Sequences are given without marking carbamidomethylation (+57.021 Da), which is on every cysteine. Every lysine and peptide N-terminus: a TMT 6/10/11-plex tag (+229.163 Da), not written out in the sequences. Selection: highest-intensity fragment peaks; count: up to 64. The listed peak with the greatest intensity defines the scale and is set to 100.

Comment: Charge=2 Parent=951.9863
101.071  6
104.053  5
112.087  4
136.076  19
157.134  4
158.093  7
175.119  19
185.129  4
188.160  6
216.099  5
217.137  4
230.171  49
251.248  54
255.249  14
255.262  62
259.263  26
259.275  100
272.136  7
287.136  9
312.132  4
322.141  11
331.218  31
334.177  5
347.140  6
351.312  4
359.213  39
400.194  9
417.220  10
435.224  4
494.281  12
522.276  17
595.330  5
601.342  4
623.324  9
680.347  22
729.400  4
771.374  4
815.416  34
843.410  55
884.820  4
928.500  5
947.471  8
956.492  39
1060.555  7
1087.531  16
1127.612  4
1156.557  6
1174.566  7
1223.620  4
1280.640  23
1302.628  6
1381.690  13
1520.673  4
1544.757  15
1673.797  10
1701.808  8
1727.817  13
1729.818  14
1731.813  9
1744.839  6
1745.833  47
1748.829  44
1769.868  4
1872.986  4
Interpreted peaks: 175.119 [y1] | 417.220 [y4] | 601.342 [y6] | 729.400 [y7] | 947.471 [y9] | 1060.555 [y10] | 1223.620 [y11] | 1280.640 [y12] | 1381.690 [y13] | 1544.757 [y14] | 359.213 [b1] | 522.276 [b2] | 623.324 [b3] | 680.347 [b4] | 843.410 [b5] | 956.492 [b6] | 1087.531 [b7] | 1174.566 [b8] | 1302.628 [b9] | 158.093 [y1-17] | 272.136 [y2-17] | 400.194 [y4-17] | 1156.557 [b8-18] | 331.218 [a1] | 494.281 [a2] | 595.330 [a3] | 815.416 [a5] | 928.500 [a6] | 157.134 [int. AI-28] | 185.129 [int. AI] | 216.099 [int. SQ] | 287.136 [int. SQA] | 322.141 [int. YTG] | 334.177 [int. GYL] | 347.140 [int. MSQ] | 435.224 [int. TGYL] | 101.071 [immonium Q] | 104.053 [immonium M] | 112.087 [immonium R-17] | 136.076 [immonium Y] | 230.171 [whole tag]
Shortlist:
1. EYTGYLMSQAIAGNR - 99%
Formula: C80[13C]4H132N21[15N]O26S; Calculated mass: 1901.9508 Da; Precursor mass error: +3.8 ppm; Share of listed intensity explained: 56%; Cleavages seen: 11 of 14; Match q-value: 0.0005; Taxon: Mytilus galloprovincialis

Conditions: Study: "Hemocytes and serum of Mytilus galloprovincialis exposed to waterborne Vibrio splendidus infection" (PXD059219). The sample was sourced from Mytilus galloprovincialis. The protein sample was treated with trypsin for digestion. Instrument for these spectra: LTQ Orbitrap Elite.